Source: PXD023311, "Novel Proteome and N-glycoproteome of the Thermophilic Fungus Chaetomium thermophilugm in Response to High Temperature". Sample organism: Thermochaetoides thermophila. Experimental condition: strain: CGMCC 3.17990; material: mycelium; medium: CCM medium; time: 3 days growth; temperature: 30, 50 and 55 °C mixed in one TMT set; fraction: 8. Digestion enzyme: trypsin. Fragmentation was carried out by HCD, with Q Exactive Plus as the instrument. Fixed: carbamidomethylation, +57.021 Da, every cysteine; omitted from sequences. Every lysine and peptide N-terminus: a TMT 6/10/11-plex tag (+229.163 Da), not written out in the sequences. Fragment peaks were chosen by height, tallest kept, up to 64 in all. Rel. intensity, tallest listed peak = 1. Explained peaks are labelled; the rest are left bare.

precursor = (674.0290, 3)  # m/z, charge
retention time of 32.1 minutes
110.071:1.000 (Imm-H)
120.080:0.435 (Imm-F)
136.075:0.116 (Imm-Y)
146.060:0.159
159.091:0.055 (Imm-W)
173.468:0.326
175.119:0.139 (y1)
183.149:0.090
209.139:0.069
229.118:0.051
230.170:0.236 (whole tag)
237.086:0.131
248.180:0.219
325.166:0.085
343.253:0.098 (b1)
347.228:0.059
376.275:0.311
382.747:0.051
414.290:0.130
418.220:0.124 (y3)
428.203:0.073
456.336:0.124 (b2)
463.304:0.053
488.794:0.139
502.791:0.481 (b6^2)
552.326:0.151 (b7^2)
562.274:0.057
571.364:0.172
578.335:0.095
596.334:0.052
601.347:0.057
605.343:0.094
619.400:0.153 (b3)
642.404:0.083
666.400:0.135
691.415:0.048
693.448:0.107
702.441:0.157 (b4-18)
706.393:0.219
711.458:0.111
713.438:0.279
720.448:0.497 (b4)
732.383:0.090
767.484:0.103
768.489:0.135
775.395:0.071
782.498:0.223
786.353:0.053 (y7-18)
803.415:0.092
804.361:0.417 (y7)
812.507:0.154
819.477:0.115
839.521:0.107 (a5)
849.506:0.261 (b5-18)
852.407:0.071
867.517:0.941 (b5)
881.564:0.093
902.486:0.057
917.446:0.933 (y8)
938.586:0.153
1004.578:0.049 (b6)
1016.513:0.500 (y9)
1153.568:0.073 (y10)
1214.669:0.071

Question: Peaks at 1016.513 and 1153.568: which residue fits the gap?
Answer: The observed gap, 137.055, agrees with the residue mass of histidine (H), 137.059.

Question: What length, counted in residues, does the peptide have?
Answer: Peptide length = 15 residues.

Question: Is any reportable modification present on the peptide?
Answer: Negative.

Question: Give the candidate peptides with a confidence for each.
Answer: IIYTFHVIEGAEGWR
Certainty: high, 99%

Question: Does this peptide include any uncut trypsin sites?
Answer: Missed cleavages: none.

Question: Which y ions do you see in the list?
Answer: y1, y3, y7, y8, y9 and y10.